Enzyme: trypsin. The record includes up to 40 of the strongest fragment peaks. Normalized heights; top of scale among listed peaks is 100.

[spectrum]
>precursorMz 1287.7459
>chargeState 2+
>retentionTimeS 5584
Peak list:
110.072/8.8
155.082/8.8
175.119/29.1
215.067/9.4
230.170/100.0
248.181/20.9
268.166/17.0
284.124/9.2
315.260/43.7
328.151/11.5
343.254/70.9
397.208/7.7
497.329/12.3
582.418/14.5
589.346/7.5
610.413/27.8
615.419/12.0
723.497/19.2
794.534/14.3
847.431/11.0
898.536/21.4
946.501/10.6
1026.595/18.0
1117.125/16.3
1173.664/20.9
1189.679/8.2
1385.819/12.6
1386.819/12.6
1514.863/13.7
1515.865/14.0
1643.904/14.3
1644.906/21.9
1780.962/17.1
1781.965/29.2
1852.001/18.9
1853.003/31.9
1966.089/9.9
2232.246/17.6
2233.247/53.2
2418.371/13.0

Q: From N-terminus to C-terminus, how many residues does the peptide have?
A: The peptide has 22 residues.

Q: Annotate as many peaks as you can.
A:
mz,ion
230.170,intact tag
343.254,b1
315.260,a1
1853.003,y17 iso1
1781.965,y16 iso1
175.119,y1
610.413,b4
1644.906,y15 iso1
898.536,y8
1173.664,y11
723.497,b5
1852.001,y17
1026.595,y10
2232.246,y21
1780.962,y16
268.166,internal PGL
582.418,a4
794.534,b6
1643.904,y15
1515.865,y14 iso1
1514.863,y14
1386.819,y13 iso1
1385.819,y13
497.329,b3
615.419,y5
284.124,internal PGE
155.082,internal PG
110.072,imm H
1189.679,b9
397.208,internal PGEI
589.346,internal PGLIAH

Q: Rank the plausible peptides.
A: [TMT6plex]-LPGLIAHEEVIFGAPGEILTLR
Confidence: high

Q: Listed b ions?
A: b1, b3, b4, b5, b6 and b9.

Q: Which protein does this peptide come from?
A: 4-hydroxy-tetrahydrodipicolinate reductase (dapB, Q31LA3), residues 218 to 239; it is shared, with other genes numbering 1.

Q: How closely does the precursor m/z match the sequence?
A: The m/z should be 1287.7465 in theory, so the error is -0.4 ppm.

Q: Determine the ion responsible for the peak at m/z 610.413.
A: m/z: 610.413 | Ion: b4 | Description: the first 4 residues (LPGL), charge 1+